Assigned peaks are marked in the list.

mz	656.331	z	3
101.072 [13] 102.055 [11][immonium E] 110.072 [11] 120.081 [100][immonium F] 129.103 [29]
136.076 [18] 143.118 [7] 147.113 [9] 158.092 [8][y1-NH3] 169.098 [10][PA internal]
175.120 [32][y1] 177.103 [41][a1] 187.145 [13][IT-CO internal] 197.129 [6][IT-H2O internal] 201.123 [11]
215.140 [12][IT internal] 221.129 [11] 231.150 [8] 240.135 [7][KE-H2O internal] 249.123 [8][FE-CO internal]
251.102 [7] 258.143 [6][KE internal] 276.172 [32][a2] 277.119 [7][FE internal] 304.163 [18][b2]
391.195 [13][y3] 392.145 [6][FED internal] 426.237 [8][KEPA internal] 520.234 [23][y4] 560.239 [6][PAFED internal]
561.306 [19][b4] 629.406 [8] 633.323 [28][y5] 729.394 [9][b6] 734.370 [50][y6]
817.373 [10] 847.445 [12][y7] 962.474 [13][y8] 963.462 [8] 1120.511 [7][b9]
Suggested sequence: (+57.02)-FVKEPAFEDITLESER (65%)

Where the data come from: The study covers Escherichia coli and Homo sapiens. The study presents Orthogonal Organic Phase Separation (OOPS), a method that enriches RNA-binding proteins from the interface of an acid guanidinium-phenol-chloroform extraction, for proteomics. It is applied to human cell lines and E. coli, including UV-crosslinked versus non-crosslinked samples and a cell-cycle arrest model. Experimental condition: strain: HEK-293; material: cells; method: Q Exactive, data-dependent HCD, unlabeled. Proteolysis was carried out with trypsin. Fragmentation used: HCD.